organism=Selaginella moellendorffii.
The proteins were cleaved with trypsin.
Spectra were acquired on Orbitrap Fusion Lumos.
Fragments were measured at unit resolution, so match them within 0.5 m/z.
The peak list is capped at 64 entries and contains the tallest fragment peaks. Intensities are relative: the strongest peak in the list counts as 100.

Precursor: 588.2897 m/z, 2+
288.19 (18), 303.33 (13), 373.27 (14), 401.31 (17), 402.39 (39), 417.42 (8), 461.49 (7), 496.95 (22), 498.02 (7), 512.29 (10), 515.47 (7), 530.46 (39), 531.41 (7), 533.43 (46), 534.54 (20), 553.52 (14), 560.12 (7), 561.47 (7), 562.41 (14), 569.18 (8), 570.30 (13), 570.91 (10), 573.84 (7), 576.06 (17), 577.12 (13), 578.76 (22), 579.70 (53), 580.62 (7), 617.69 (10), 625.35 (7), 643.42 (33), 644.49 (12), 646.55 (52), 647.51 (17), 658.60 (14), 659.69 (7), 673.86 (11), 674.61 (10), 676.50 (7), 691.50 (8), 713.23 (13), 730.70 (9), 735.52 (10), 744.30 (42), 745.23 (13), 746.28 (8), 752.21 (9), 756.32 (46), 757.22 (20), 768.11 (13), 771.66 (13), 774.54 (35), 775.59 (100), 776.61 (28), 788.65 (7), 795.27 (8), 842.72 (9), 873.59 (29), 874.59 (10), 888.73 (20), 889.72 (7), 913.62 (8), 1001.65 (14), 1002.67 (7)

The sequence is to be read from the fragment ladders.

The precursor has m/z 588.2897 and charge 2+, which gives a neutral mass of 1174.565 Da.

y series, C-terminal residue first, counted from water plus a proton (19.018):
y2 303.33: +284.31 = perhaps F + H, or H + M(+15.99), or K/Q + R (order unknown)
y3 402.39: +99.06 = V
y4 533.43: +131.04 = M
y5 646.55: +113.12 = L/I
y6 775.59: +129.04 = E
y7 888.73: +113.14 = L/I
Remainder from the last y ion to MH+: 286.84 = perhaps M + R, or T + W (order unknown)

We read the b series from the N-terminus, starting from a proton (1.007):
b(n) 288.19: +287.18 = perhaps M + R, or T + W (order unknown)
b(n) 401.31: +113.12 = L/I
b(n) 530.46: +129.15 = E
b(n) 643.42: +112.96 = L/I
b(n) 774.54: +131.12 = M
b(n) 873.59: +99.05 = V
b(n) 1001.65: +128.06 = K/Q
Subtract the last b ion from the whole peptide (MH+, less water): 155.91 = R

Reading, N- to C-terminus: <287.18>LELMV(K/Q)R (unresolved stretches are given as masses). I and L are not distinguished.

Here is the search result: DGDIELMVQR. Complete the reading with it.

287.18 = DGD (calculated 287.075)
Calculated mass 1174.565 Da; observed 1174.565 Da.

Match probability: 99%
Assigned peaks: 775.59 = y6; 579.70 = prec-H2O 2+; 646.55 = y5; 533.43 = y4; 530.46 = b5; 402.39 = y3; 774.54 = b7; 643.42 = b6; 873.59 = b8; 776.61 = y6 M+1; 888.73 = y7; 534.54 = y4 M+1; 288.19 = b3; 647.51 = y5 M+1; 401.31 = b4; 373.27 = a4; 1001.65 = b9; 303.33 = y2; 644.49 = b6 M+1; 874.59 = b8 M+1; 512.29 = b5-H2O; 531.41 = b5 M+1; 889.72 = y7 M+1; 1002.67 = b9 M+1; 625.35 = b6-H2O; 515.47 = y4-H2O